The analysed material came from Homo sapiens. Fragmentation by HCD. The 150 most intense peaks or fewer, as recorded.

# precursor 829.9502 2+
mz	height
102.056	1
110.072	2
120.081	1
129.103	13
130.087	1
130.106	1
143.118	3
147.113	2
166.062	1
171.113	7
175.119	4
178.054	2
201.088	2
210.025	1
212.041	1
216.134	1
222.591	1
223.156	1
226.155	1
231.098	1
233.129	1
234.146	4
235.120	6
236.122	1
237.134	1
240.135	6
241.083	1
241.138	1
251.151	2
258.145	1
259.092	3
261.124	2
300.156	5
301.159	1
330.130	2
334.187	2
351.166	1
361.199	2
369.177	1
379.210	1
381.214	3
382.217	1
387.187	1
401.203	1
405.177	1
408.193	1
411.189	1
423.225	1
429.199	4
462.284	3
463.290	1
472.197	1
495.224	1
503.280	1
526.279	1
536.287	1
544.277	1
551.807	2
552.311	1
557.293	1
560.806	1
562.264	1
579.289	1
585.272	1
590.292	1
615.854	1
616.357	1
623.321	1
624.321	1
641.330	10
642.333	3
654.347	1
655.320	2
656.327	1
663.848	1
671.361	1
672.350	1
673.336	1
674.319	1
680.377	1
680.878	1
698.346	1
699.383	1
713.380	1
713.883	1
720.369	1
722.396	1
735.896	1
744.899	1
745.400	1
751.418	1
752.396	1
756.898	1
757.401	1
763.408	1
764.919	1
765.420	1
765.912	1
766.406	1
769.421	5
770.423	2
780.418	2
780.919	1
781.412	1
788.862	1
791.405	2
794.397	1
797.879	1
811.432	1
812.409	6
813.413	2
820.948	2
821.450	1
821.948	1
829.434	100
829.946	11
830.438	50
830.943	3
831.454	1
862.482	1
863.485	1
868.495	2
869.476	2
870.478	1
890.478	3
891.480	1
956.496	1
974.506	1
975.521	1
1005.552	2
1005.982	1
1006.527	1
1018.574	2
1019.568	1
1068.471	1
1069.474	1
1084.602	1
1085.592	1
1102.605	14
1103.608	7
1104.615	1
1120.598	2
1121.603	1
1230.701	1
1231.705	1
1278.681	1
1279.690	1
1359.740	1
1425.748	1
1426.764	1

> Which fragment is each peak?
| m/z | ion |
|---|---|
| 147.113 | y1+ +K |
| 234.146 | y2+ +S |
| 381.214 | y3+ +F |
| 544.277 | y4+ +Y |
| 641.330 | y5+ +P |
| 769.421 | y6+ +K |
| 868.495 | y7+ +V |
| 1005.552 | y8+ +H |
| 503.280 | y8++ |
| 1102.605 | y9+ +P |
| 551.807 | y9++ |
| 1230.701 | y10+ +K |
| 615.854 | y10++ |
| 1359.740 | y11+ +E |
| 680.377 | y11++ |
| 744.899 | y12++ +E |
| 780.418 | y13++ +A |
| 171.113 | b2+ +VA |
| 300.156 | b3+ +E |
| 429.199 | b4+ +E |
| 557.293 | b5+ +K |
| 654.347 | b6+ +P |
| 791.405 | b7+ +H |
| 890.478 | b8+ +V |
| 1018.574 | b9+ +K |
| 1278.681 | b11+ +PY |
| 1425.748 | b12+ +F |
| 713.380 | b12++ |
| 756.898 | b13++ +S |
| 129.103 | y1-H2O+ |
| 130.087 | y1-NH3+ |
| 216.134 | y2-H2O+ |
| 623.321 | y5-H2O+ |
| 751.418 | y6-H2O+ |
| 752.396 | y6-NH3+ |
| 1084.602 | y9-H2O+ |
| 735.896 | y12-H2O++ |
| 411.189 | b4-H2O+ |
| 143.118 | a2+ |
| 401.203 | a4+ |
| 763.408 | a7+ |
| 862.482 | a8+ |
| 820.948 | precursor-H2O++ |
| 829.946 | precursor++ |
| 201.088 | AE internal |
| 226.155 | KP internal |
| 231.098 | EE-CO internal |
| 233.129 | PY-CO internal |
| 235.120 | PH internal |
| 237.134 | HV internal |
| 240.135 | EK-H2O internal |
| 241.083 | EE-H2O internal |
| 258.145 | EK internal |
| 259.092 | EE internal |
| 261.124 | PY internal |
| 330.130 | AEE internal |
| 334.187 | PHV internal |
| 369.177 | EEK-H2O internal |
| 387.187 | EEK internal |
| 408.193 | PYF internal |
| 462.284 | KPHV internal |
| 495.224 | PYFS internal |
| 536.287 | KPYF internal |
| 722.396 | PHVKPY internal |
| 102.056 | immonium E |
| 110.072 | immonium H |
| 120.081 | immonium F |
| 130.106 | y1-H2O+ isotope |
| 236.122 | PH internal isotope |
| 241.138 | EK-H2O internal isotope |
| 301.159 | b3+ isotope |
| 382.217 | y3+ isotope |
| 463.290 | KPHV internal isotope |
| 552.311 | y9++ isotope |
| 616.357 | y10++ isotope |
| 624.321 | y5-H2O+ isotope |
| 642.333 | y5+ isotope |
| 680.878 | y11++ isotope |
| 713.883 | b12++ isotope |
| 745.400 | y12++ isotope |
| 757.401 | b13++ isotope |
| 770.423 | y6+ isotope |
| 780.919 | y13++ isotope |
| 821.450 | precursor-H2O++ isotope |
| 821.948 | precursor-H2O++ 2nd isotope |
| 863.485 | a8+ isotope |
| 891.480 | b8+ isotope |
| 1103.608 | y9+ isotope |
| 1104.615 | y9+ 2nd isotope |
| 1231.705 | y10+ isotope |
| 1279.690 | b11+ isotope |

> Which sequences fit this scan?
VAEEKPHVKPYFSK, 99%